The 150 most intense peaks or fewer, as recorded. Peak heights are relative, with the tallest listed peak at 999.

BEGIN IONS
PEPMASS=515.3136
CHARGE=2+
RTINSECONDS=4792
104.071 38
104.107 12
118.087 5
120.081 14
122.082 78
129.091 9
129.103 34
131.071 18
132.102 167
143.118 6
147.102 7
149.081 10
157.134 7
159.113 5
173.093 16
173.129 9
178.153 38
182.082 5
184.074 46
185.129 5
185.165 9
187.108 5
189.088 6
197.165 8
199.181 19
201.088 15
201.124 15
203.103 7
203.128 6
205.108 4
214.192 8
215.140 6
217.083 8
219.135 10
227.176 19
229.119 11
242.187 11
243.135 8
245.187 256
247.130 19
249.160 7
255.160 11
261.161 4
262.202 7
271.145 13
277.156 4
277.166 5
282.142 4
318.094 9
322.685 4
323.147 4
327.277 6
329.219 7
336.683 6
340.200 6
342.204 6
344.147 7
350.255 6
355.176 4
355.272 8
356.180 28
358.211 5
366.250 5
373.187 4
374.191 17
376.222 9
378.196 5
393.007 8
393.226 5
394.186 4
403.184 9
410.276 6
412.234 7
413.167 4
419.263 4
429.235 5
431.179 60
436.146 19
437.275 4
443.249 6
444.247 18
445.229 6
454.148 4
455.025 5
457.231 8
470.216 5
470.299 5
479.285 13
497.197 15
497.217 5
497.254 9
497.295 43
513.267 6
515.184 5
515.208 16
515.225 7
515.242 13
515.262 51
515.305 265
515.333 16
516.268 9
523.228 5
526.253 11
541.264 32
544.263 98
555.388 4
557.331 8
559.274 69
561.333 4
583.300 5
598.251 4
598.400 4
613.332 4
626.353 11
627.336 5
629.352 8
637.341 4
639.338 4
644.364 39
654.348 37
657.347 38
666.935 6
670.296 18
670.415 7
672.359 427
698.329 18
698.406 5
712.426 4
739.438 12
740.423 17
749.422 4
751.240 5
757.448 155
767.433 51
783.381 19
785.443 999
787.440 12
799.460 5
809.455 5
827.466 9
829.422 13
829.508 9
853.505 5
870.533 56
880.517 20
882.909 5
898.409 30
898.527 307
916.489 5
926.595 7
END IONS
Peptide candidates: {"KLSDDLILL": "99%"}
Chemical formula: C47H84N10O15; Monoisotopic mass: 1028.6118 Da; Error: +0.9 ppm; Share of listed intensity explained: 63%; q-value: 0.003; Protein: Mediator of RNA polymerase II transcription subunit 13 (MED13, Q9UHV7); Observed mass: 1028.613 Da
Peak identities: y1 132.102 | int LS-CO 173.129 | int LS 201.124 | a2 214.192 | y2-H2O 227.176 | int DL 229.119 | b2 242.187 | y2 245.187 | int SDD 318.094 | b3 329.219 | b6++ 336.683 | int DLI 342.204 | int DDL 344.147 | b7++ 393.226 | int LSDD 431.179 | b4 444.247 | int DDLI 457.231 | b5-H2O 541.264 | b5 559.274 | a6 644.364 | b6-H2O 654.348 | b6 672.359 | a7 757.448 | b7-H2O 767.433 | b7 785.443 | a8 870.533 | b8-H2O 880.517 | b8 898.527

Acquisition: Origin (species): Homo sapiens. Recorded for this sample: strain: HCT116; material: colon cancer cells. Was there a digestion step? No, the peptides were measured without protease treatment. Acquisition instrument: Orbitrap Fusion Lumos.